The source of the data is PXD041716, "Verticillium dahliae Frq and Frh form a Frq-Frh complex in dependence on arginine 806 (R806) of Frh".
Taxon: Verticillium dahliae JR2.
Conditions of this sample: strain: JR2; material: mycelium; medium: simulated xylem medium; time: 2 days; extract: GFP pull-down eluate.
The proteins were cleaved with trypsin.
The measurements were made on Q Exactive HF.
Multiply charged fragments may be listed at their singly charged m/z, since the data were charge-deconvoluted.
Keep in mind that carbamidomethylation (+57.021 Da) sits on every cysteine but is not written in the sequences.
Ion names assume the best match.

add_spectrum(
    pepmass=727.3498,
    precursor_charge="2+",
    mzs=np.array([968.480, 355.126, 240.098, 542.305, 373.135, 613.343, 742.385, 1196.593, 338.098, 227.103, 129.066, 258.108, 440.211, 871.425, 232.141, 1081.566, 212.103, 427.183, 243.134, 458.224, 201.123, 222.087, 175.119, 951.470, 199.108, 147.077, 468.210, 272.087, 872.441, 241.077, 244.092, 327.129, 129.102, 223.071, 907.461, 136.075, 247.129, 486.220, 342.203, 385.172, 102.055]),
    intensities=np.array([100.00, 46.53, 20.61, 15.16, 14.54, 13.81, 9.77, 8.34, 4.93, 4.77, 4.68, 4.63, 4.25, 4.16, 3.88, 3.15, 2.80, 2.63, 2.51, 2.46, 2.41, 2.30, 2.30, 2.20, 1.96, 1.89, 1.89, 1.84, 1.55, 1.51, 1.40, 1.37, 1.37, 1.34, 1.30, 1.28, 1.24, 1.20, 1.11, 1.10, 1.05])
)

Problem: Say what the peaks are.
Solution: a1 (102.06), y1 (175.12), internal PE-CO (199.11), internal PN (212.10), internal PE (227.10), y2 (232.14), b2-H2O (240.10), internal QD (244.09), b2 (258.11), b3-H2O (355.13), b3 (373.14), internal PEEA (427.18), a4 (458.22), b4-H2O (468.21), b4 (486.22), y5 (542.31), y6 (613.34), y7 (742.39), y8 (871.43), y9 (968.48), y10 (1081.57), y11 (1196.59)

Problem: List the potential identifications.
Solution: EQDLPEEAPNVGR [0.99]

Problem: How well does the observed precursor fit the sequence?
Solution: Computed m/z 727.3495, giving +0.4 ppm error.